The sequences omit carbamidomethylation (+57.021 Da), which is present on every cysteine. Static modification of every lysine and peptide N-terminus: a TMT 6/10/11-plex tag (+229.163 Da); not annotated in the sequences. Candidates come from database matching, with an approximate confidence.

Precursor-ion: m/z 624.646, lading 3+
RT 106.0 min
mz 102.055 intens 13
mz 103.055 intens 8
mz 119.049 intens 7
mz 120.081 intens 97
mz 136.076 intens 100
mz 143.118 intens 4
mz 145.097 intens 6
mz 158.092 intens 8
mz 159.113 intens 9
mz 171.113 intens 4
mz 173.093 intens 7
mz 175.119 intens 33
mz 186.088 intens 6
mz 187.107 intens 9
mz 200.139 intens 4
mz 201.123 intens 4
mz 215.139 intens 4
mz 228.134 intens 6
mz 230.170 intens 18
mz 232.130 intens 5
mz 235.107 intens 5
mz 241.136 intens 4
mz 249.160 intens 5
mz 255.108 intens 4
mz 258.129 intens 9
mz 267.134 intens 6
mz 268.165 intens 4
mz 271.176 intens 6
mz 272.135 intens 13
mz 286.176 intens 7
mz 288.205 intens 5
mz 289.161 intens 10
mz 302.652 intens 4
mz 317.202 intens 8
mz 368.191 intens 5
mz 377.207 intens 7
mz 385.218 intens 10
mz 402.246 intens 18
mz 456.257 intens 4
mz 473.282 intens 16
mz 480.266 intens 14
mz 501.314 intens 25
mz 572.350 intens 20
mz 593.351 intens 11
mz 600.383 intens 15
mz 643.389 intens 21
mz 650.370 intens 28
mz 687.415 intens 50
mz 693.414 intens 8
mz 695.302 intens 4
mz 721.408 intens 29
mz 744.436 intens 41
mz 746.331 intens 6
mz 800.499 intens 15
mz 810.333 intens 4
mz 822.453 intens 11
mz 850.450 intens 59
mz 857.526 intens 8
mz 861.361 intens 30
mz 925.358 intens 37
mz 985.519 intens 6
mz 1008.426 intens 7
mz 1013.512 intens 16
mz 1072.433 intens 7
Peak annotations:
immonium F	120.08
y6	687.42
b6	925.36
y1	175.12
b6-CH4SO	861.36
y4	501.31
y3	402.25
whole tag	230.17
y5	600.38
y7	800.50
y2-NH3	272.14
y3-NH3	385.22
y2	289.16
y1-NH3	158.09
b7	1072.43
b1	377.21
b7-CH4SO	1008.43
int. SVV	286.18
b5-CH4SO	746.33
b5	810.33
b4	695.30
int. SVV-H2O	268.17
Proposed sequence: M(ox)SCADDFLSVVLNR (99%)
Formula: C76[13C]4H131N20[15N]O26S2
Share of listed intensity explained: 44%
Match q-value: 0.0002
Source protein: Albumin (ALB, A0A8C0P0P8)
Protein positions: 513-526
Taxon: Canis lupus
Precursor neutral mass: 1870.916 Da
Order not shown by the fragments: S2-A4
Likely also present: SYLGAEYITAVANLR [z=3] - y2 288.21, y4 473.28, b2 480.27, y5 572.35, b3 593.35, y6 643.39, b4 650.37, b5 721.41, y7 744.44, b6 850.45, y8 857.53, b7 1013.51

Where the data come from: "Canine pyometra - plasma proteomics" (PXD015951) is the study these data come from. Sample species: Canis lupus familiaris. Sample details: material: blood plasma. Enzyme: trypsin. MS/MS acquired on Q Exactive Plus.